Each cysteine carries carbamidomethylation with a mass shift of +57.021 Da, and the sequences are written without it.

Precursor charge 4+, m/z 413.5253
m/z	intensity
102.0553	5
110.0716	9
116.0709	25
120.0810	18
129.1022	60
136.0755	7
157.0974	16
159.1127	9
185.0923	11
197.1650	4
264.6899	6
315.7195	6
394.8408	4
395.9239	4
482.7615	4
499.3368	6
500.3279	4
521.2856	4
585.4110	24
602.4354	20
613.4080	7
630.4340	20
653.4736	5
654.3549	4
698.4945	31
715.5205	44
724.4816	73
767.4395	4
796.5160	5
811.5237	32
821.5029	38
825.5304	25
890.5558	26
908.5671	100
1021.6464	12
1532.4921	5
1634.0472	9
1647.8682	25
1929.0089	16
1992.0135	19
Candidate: KLKFIIPSPKRPVK
Confidence in the match: very likely
Alternatives: none found
PTMs: none
Formula: C80H139N21O16
Calculated mass: 1650.0709 Da
Backbone bonds with an ion: 5 of 13
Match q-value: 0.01
Species: Homo sapiens
Residues the ladder does not order: K1-I5, P9-K10, R11-K14
Interpreted peaks:
mz,ion
120.0810,imm. F
129.1022,y1-H2O
157.0974,internal PS-CO
185.0923,internal PS
315.7195,b5++
499.3368,y4
500.3279,b4-NH3
602.4354,a5
613.4080,b5-NH3
630.4340,b5
724.4816,y6
811.5237,y7
890.5558,y8-H2O
908.5671,y8
1021.6464,y9

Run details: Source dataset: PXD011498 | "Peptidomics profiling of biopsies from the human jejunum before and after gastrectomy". Derived from Homo sapiens. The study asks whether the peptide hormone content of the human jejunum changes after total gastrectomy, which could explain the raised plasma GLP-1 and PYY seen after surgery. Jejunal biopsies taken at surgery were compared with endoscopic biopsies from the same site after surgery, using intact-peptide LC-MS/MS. Biopsies were homogenised in 6 M guanidine HCl, proteins were precipitated with 80% acetonitrile, and peptides were cleaned by HLB micro-elution SPE, then reduced and alkylated. Nano/normal-flow LC-MS/MS ran on a Q Exactive Plus with data-dependent acquisition; peptides were identified in Peaks. The sample: material: jejunum biopsy tissue; extract: peptides, guanidine HCl homogenate, acetonitrile precipitation, HLB solid phase extraction, reduced and alkylated. Protease digestion: not performed.